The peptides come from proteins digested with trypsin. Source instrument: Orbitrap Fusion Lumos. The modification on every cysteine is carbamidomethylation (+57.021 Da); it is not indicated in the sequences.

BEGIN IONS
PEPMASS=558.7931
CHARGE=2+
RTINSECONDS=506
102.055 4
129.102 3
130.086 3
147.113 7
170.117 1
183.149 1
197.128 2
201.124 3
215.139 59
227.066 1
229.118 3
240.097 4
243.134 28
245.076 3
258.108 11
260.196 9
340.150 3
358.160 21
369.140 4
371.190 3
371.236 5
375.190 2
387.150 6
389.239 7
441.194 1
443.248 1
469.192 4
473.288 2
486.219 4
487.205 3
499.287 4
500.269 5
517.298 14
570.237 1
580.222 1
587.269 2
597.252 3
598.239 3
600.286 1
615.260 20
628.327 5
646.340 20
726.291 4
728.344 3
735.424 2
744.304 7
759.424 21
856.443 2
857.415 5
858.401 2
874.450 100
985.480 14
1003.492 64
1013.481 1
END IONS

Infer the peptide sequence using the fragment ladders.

The precursor at m/z 558.7931 with charge 2+ has a neutral mass of 1115.572 Da.

y series, reading in from the C-terminus, initial value water plus a proton (19.018):
y1 147.113: +128.095 = K
y2 260.196: +113.083 = L/I
y3 389.239: +129.043 = E
y4 517.298: +128.059 = Q
y5 646.340: +129.042 = E
y6 759.424: +113.084 = L/I
y7 874.450: +115.026 = D
y8 1003.492: +129.042 = E
From the last y ion to the intact peptide (MH+): 113.09 = L/I

The b series goes from the N-terminus, and its starting value is a proton (1.007):
b2 243.134: +242.127 = perhaps E + L/I, or K + N (order unknown)
b3 358.160: +115.026 = D
b5 600.286: +242.126 = perhaps E + L/I, or K + N (order unknown)
b6 728.344: +128.058 = Q
Remaining mass between the last b ion and MH+ - H2O: 370.22 = residues not identified by this step

So the match is IEDLEQEIK, and its mass works out to 1115.571 Da. The masses do not tell L from I, so that choice is not read from the ladders.

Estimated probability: 0.99
Marked peaks: 874.450: y7 | 1003.492: y8 | 215.139: a2 | 243.134: b2 | 759.424: y6 | 358.160: b3 | 646.340: y5 | 517.298: y4 | 985.480: y8-18 | 258.108: EQ internal | 260.196: y2 | 147.113: y1 | 389.239: y3 | 387.150: EQE internal | 500.269: y4-17 | 628.327: y5-18 | 486.219: DLEQ internal | 102.055: imm(E) | 369.140: EQE-18 internal | 240.097: EQ-18 internal | 499.287: y4-18 | 201.124: DL-28 internal | 130.086: y1-17 | 340.150: b3-18 | 728.344: b6 | 371.190: LEQ internal | 487.205: EDLE internal | 129.102: y1-18 | 229.118: DL internal | 245.076: ED internal | 856.443: y7-18 | 227.066: ED-18 internal | 600.286: b5